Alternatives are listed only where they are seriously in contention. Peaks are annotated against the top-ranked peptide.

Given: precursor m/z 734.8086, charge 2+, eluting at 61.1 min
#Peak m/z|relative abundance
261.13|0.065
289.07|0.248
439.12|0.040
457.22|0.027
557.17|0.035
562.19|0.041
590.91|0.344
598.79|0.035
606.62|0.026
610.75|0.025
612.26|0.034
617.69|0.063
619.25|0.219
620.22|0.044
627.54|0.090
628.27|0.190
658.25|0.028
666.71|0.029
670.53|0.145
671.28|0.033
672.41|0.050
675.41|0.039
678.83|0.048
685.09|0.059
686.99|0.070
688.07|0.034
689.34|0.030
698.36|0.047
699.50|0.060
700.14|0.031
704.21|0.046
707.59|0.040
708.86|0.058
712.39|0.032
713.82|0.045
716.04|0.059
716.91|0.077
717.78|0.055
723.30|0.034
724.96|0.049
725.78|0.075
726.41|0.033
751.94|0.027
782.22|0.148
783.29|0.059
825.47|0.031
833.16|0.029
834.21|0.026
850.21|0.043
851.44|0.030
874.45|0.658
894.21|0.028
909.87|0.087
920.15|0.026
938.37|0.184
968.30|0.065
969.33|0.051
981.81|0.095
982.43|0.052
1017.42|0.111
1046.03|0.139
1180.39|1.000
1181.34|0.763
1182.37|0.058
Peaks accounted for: y9 (1180.39); y9++ (590.91); b2 (289.07); y5 (619.25); y6 (782.22); y10++ (670.53); p-H2O++ (725.78); y7 (968.30); y6 13C (783.29); y7 13C (969.33); y5 13C (620.22); b6 (850.21); y4 (562.19)
Peptide candidates:
#1 [Carbamidomethyl]-AC[Carbamidomethyl]PDWYGC[Carbamidomethyl]NLR	0.85
#2 something unlisted	0.15
Calculated monoisotopic mass: 1467.6024 Da; Stretches of unproven order: P3-D4, C8-R11

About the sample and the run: The material is from Pieris rapae rapae. Sample details: health: wild-caught adult male. Protease: trypsin. Instrument: Orbitrap Fusion Lumos; fragmentation: CID. Low-resolution MS/MS; allow 0.5 m/z on fragment masses.